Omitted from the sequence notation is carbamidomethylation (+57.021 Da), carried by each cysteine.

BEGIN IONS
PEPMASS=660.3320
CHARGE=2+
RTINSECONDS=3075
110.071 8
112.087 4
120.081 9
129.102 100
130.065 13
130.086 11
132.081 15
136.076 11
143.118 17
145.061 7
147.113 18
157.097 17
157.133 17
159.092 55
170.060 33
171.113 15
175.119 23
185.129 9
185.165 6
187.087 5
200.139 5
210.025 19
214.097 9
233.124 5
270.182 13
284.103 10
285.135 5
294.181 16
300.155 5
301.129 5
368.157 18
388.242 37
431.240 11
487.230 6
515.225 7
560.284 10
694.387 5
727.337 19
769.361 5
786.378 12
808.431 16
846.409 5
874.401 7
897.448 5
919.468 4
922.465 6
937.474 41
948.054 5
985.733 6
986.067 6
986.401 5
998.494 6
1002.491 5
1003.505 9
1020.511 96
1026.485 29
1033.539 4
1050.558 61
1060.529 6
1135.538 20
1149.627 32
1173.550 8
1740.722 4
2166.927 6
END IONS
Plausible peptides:
1. ALDPSRQEEFK (0.99)
PTMs: none
Formula: C57H90N16O20
Precursor error: -1.7 ppm
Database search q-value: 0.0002
Stretches of unproven order: A1-L2, P4-E8
What each peak is: 112.087 is immonium R-NH3, 120.081 is immonium F, 129.102 is y(1)-H2O, 130.086 is y(1)-NH3, 147.113 is y(1), 157.133 is a(2), 185.129 is b(2), 294.181 is y(2), 300.155 is b(3), 727.337 is internal PSRQEE, 897.448 is b(8), 998.494 is a(9), 1020.511 is y(8), 1026.485 is b(9), 1135.538 is y(9), 1173.550 is b(10)

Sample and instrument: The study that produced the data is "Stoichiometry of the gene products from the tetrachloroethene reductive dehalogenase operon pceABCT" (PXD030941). The proteins were cleaved with trypsin. Acquisition instrument: Orbitrap Exploris 480.